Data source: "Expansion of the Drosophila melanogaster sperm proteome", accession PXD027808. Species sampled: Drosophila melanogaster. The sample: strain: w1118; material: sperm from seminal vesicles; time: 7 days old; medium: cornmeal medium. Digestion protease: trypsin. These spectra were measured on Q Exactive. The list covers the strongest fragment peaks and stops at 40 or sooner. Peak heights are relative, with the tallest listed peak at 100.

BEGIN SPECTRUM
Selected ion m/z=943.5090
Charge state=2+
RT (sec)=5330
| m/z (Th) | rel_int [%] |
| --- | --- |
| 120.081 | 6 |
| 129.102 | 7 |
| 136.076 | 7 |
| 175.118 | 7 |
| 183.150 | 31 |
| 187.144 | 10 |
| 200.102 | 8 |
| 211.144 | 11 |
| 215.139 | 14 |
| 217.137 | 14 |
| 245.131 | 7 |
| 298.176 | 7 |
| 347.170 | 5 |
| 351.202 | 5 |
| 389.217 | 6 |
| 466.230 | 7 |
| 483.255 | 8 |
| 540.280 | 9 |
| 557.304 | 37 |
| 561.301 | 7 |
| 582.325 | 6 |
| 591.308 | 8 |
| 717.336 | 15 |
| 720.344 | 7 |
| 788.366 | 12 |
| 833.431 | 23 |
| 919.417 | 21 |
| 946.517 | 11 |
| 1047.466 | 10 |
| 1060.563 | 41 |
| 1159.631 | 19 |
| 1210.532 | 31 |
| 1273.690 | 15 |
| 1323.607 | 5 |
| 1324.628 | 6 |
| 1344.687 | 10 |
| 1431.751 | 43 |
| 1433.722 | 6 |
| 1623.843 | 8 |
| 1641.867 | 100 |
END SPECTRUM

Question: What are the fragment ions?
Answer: y1 +R = 175.118 | y5 = 591.308 | y6 +E = 720.344 | y7 +I = 833.431 | y8 +I = 946.517 | y9 +N = 1060.563 | y10 +V = 1159.631 | y11 +N = 1273.690 | y12 +A = 1344.687 | y13 +S = 1431.751 | y15 +PI = 1641.867 | b2 +MI = 245.131 | y15-H2O = 1623.843 | a2 = 217.137 | internal IP-CO = 183.150 | internal IP = 211.144 | internal PIS = 298.176 | internal PISAN = 483.255 | internal PISANV = 582.325

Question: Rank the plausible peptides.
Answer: MIPISANVNIIESLTDR - 99%
Probable co-eluting peptide: TLAQFLYQMAC[Carbamidomethyl]PANQK (2+), giving b2 = 215.139 | y5 = 557.304 | b5 = 561.301 | y6 = 717.336 | y7 = 788.366 | y9 = 1047.466 | y10 = 1210.532 | y11 = 1323.607